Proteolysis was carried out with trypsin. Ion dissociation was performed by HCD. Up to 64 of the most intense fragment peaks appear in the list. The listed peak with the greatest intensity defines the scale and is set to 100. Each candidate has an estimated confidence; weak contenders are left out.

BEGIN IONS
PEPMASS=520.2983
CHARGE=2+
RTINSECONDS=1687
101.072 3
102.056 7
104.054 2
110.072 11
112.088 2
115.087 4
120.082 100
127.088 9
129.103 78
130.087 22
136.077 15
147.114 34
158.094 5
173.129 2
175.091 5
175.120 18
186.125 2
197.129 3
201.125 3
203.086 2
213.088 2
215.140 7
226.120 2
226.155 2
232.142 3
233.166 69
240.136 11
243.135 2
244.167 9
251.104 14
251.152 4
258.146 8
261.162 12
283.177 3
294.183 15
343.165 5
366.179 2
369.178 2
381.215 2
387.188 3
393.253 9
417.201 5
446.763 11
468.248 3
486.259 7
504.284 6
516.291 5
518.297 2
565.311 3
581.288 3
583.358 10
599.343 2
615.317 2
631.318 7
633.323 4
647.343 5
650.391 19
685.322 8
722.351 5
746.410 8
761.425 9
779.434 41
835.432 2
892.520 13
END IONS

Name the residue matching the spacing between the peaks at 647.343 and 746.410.
The spacing of 99.067 matches valine (V), whose residue mass is 99.068.

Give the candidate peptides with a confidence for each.
FLEKEVFK
Confidence: almost certain, 99%

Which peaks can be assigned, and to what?
147.114 y1 +K, 294.183 y2 +F, 393.253 y3 +V, 650.391 y5 +KE, 779.434 y6 +E, 892.520 y7 +L, 446.763 y7^2+, 261.162 b2 +FL, 518.297 b4 +EK, 647.343 b5 +E, 746.410 b6 +V, 129.103 y1-18, 130.087 y1-17, 504.284 y4-18, 761.425 y6-18, 381.215 y6-18^2+, 233.166 a2, 215.140 int(LE-28), 240.136 int(EK-18), 243.135 int(LE), 258.146 int(EK), 369.178 int(EKE-18), 387.188 int(EKE), 486.259 int(EKEV), 102.056 imm(E), 120.082 imm(F)